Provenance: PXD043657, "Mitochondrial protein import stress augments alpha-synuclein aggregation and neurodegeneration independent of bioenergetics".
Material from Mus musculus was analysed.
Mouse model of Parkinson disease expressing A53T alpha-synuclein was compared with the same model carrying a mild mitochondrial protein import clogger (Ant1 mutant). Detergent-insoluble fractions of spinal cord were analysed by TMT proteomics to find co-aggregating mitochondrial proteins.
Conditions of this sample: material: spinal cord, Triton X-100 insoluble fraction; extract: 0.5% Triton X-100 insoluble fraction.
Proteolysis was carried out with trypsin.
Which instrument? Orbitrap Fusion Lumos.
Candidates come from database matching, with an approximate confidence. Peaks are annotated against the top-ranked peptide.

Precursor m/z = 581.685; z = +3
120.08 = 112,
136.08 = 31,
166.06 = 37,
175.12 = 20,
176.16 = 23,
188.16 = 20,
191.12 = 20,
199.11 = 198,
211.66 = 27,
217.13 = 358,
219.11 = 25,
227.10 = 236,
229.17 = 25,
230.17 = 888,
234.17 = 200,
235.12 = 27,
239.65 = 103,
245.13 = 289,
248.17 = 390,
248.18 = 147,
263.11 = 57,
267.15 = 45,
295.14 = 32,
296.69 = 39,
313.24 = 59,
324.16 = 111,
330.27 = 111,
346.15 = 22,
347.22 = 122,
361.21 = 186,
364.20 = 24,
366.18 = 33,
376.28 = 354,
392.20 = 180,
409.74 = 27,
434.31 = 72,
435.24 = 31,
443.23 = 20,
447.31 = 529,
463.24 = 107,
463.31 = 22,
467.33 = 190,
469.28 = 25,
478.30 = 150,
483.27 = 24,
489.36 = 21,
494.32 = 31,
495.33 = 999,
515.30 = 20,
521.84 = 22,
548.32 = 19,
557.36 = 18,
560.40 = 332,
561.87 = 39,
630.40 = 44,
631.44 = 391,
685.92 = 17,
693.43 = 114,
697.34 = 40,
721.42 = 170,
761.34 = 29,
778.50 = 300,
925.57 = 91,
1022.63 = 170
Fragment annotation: 376.28 y1 +K[TMT6plex], 447.31 y2 +A, 560.40 y3 +L, 631.44 y4 +A, 778.50 y5 +F, 925.57 y6 +F, 1022.63 y7 +P, 495.33 b2 +K[TMT6plex]H, 248.17 b2²⁺, 296.69 b3²⁺ +P, 721.42 b4 +E, 361.21 b4²⁺, 409.74 b5²⁺ +P, 483.27 b6²⁺ +F, 478.30 b2-NH3, 239.65 b2-NH3²⁺, 330.27 a1, 467.33 a2, 693.43 a4, 191.12 internal FA-CO, 199.11 internal PE-CO, 217.13 internal PF-CO, 219.11 internal FA, 227.10 internal PE, 235.12 internal HP, 245.13 internal PF, 267.15 internal FF-CO, 295.14 internal FF, 324.16 internal PEP, 366.18 internal FFA, 392.20 internal PFF, 463.24 internal PFFA, 120.08 Imm-F, 230.17 cleaved tag
Call: K[TMT6plex]HPEPFFALAK[TMT6plex]
Confidence in the match: 65%
Alternatives: [TMT6plex]-KHPEPFFALAK[TMT6plex] [30%]
From protein: NAD-dependent protein deacetylase sirtuin-2 (Sirt2, Q8VDQ8) | Position in protein: 126-136 | Species: Mus musculus | Observed mass: 1742.033 Da